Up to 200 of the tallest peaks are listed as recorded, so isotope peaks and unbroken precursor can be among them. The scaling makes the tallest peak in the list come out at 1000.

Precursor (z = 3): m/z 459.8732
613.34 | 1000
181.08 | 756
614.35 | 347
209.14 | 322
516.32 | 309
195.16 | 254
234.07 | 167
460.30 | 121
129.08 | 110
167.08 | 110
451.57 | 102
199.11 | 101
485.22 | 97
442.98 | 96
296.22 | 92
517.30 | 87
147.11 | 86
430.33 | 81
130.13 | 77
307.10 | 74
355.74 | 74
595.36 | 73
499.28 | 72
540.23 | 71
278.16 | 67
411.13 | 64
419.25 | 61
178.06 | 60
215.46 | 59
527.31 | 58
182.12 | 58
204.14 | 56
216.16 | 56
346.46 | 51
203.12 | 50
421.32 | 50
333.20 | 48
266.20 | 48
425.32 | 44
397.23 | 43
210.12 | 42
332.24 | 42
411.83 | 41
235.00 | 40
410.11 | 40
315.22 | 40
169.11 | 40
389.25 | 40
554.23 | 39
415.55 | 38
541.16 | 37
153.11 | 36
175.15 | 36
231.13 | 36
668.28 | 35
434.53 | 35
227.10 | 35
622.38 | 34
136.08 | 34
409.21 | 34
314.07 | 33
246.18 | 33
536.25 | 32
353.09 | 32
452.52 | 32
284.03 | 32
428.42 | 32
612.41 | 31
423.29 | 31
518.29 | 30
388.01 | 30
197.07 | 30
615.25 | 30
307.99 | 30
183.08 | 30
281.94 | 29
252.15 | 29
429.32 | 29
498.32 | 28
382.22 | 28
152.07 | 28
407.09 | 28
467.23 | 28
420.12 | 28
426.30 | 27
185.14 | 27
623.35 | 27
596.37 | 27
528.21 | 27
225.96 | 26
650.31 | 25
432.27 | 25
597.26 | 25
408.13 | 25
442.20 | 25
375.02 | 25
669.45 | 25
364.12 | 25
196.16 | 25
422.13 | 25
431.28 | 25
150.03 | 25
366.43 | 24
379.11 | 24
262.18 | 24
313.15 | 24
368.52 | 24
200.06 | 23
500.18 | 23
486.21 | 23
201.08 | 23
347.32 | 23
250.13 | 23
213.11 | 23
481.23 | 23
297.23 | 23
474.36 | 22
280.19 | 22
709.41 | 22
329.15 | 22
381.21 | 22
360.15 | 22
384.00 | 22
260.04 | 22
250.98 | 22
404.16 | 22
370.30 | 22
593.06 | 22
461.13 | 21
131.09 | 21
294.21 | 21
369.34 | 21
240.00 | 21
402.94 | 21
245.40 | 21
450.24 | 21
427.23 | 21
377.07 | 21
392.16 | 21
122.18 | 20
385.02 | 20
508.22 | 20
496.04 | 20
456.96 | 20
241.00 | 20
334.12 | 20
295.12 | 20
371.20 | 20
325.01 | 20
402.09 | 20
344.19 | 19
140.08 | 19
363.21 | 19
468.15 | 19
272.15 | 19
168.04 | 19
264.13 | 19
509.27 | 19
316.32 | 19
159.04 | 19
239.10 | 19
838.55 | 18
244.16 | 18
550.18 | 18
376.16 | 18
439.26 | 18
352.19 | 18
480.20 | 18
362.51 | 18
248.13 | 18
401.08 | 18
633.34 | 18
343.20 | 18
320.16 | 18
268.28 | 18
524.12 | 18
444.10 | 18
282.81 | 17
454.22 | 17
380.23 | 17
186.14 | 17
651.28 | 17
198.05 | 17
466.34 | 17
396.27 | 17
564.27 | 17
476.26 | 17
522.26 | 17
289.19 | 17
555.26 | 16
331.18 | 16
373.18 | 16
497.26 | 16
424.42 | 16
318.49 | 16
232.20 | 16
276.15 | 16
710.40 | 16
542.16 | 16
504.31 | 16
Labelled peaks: y1 (147.11), y2 (234.07), y4 (430.33), b2 (195.16), b3 (296.22), b5 (554.23), b6 (668.28), y1-H2O (129.08), a2 or y3++ (167.08), y4 13C (431.28), b5 13C (555.26)
Best hit: GHTEENLS(ph)PVSK
Certainty: almost certain
PTMs: phosphorylation on S8 | Elemental formula: C54H89N16O24P | Precursor error: +0.3 ppm | Backbone bonds with an ion: 7 of 11 | Protein: Soluble lamin-associated protein of 75 kDa (Fam169a, Q5XG69) | Species: Mus musculus | Measured neutral mass: 1376.598 Da | Order not shown by the fragments: G1-H2, L7-S8, P9-V10

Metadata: The sample material stems from Mus musculus. Instrument used: Orbitrap Fusion Lumos. Fragment masses are of low resolution, good to about 0.5 m/z.